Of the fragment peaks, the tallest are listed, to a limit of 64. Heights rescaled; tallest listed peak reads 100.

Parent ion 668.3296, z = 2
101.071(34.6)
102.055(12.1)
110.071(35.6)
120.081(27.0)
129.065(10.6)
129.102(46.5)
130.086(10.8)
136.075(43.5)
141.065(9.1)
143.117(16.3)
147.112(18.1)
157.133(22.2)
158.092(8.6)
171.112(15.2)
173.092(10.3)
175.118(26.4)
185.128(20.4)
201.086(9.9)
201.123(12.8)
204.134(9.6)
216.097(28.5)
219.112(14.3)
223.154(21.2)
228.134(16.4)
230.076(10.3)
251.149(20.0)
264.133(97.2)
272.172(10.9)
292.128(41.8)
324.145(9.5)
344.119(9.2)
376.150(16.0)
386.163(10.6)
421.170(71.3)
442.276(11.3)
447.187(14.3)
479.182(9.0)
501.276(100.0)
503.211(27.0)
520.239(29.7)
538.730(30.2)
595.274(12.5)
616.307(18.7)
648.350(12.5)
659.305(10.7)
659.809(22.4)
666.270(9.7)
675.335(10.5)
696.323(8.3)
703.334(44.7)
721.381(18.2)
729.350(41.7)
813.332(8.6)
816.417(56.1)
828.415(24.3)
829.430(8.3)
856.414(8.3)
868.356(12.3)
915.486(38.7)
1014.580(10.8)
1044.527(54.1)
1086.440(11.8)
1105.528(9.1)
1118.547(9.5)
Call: [Carbamidomethyl]-AYEVLSDPQTR - 0.80
Assignments: 101.071 = a1, 102.055 = imm E, 129.065 = b1, 136.075 = imm Y, 158.092 = y1-NH3, 175.118 = y1, 201.123 = internal LS, 264.133 = a2, 292.128 = b2, 421.170 = b3, 501.276 = y4, 520.239 = b4, 616.307 = y5, 659.809 = prec-NH3++, 703.334 = y6, 816.417 = y7, 915.486 = y8, 1044.527 = y9

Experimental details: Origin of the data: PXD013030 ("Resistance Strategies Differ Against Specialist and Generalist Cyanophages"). Sample conditions: organism: Synechococcus; treatment: cyanophage infection. Proteins were proteolysed with trypsin. The instrument was Q Exactive, and the fragmentation method was HCD.